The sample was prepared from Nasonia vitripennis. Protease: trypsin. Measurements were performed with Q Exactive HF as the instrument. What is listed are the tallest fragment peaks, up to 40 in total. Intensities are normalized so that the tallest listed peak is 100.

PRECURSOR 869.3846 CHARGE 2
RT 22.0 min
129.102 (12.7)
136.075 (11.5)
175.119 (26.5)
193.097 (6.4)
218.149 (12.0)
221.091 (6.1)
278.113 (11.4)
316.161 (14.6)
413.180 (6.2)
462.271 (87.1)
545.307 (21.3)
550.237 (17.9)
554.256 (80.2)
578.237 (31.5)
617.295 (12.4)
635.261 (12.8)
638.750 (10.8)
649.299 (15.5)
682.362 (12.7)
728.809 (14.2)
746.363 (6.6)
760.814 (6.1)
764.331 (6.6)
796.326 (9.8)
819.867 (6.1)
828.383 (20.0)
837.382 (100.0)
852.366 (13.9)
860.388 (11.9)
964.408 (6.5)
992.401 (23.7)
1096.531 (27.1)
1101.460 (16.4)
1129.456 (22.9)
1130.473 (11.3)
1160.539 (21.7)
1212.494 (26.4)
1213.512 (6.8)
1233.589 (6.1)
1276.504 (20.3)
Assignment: GYGYHGYGHHM(ox)PFAK [very strong]
Modifications: oxidation on M11 | Chemical formula: C81H104N22O20S | Theoretical neutral mass: 1736.7518 Da | Precursor error: +1.6 ppm | Bond coverage: 10 of 14 | Protein match: Uncharacterized protein (A0A7M7IX93) | Organism: Nasonia vitripennis | Order not fixed by the main ion series: G1-Y2, Y7-H9, P12-F13
Interpreted peaks:
129.10: y1-H2O
136.08: Imm-Y
193.10: a2
218.15: y2
221.09: b2
278.11: b3
462.27: y4
545.31: y5-CH4SO
550.24: a5
578.24: b5
617.30: y11-CH4SO++
635.26: b6
638.75: b11++
649.30: y11++
682.36: y6-CH4SO
746.36: y6
760.81: b13++
796.33: b14++
837.38: precursor-CH4SO++
860.39: precursor-H2O++
964.41: a9
992.40: b9
1096.53: y10-CH4SO
1101.46: a10
1129.46: b10
1160.54: y10
1212.49: b11-CH4SO
1233.59: y11-CH4SO
1276.50: b11